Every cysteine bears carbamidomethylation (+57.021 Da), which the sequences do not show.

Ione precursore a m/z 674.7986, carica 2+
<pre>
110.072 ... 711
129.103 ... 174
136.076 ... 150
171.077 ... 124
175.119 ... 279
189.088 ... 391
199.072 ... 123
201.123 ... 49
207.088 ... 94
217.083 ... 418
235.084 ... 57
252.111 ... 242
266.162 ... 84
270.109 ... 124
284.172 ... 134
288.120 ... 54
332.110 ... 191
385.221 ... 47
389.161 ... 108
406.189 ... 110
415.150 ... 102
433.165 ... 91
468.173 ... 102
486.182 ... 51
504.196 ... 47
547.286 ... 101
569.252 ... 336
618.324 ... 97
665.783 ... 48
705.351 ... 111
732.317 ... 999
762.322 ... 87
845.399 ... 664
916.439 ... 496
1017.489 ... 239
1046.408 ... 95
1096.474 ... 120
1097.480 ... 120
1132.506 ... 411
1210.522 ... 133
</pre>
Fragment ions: 175.12 y(1)+ +R | 406.19 y(3)+ +CA | 569.25 y(4)+ +Y | 732.32 y(5)+ +Y | 845.40 y(6)+ +I | 916.44 y(7)+ +A | 1017.49 y(8)+ +T | 1132.51 y(9)+ +D | 217.08 b(2)+ +SE | 332.11 b(3)+ +D | 504.20 b(5)+ +TA | 389.16 y(3)-NH3+ | 199.07 b(2)-H2O+ | 415.15 b(4)-H2O+ | 486.18 b(5)-H2O+ | 189.09 a(2)+ | 270.11 internal-DTA-H2O | 288.12 internal-DTA | 136.08 Y immonium
Plausible peptides:
1. SEDTAIYYCAR (75%)
2. SEDTALYYCAR (20%)
These differ only by I and L, which have the same mass.

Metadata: Proteins were digested with trypsin. These are HCD spectra acquired on Orbitrap Fusion Lumos.